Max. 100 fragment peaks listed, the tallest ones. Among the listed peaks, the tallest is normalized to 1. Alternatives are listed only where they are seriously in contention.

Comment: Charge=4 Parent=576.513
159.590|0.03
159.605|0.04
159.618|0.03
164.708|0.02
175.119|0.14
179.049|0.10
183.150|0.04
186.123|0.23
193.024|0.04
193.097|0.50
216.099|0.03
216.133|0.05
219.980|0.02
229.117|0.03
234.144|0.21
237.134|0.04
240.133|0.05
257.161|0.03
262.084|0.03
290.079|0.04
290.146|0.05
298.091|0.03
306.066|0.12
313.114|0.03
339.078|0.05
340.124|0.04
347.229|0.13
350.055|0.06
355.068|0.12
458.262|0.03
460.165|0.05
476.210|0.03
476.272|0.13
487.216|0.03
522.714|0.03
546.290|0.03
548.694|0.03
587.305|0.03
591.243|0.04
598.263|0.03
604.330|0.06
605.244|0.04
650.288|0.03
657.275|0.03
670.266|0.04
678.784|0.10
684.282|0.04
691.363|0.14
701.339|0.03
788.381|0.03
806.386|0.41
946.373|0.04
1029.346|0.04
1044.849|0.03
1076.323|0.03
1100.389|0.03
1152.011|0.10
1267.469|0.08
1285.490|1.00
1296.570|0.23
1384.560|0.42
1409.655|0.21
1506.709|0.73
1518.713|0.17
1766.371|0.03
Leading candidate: K(+58.01)ANDESNEHSDVIDSQELSK (confidence 55%); (+58.01)-KANDESNEHSDVIDSQELSK (confidence 20%)
Positional isomers that this scan does not fully resolve.
Neutral mass: 2302.023 Da
What each peak is under the best match:
216.099 → internal SQ
216.133 → y2-H2O
229.117 → internal ID
234.144 → y2
240.133 → b2-H2O
340.124 → internal HSD
347.229 → y3
458.262 → y4-H2O
460.165 → internal ESNE
476.272 → y4
487.216 → b4
587.305 → y5-NH3
604.330 → y5
691.363 → y6
788.381 → y7-H2O
806.386 → y7
946.373 → b8
1152.011 → precursor++
1285.490 → b11
1384.560 → b12

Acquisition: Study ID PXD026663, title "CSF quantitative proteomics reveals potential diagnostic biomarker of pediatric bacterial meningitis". Origin (species): Homo sapiens. Sample details: material: cerebrospinal fluid. enzyme=trypsin. Measured on Q Exactive. Where isotope peaks gave a fragment's charge, it was converted to its singly charged m/z.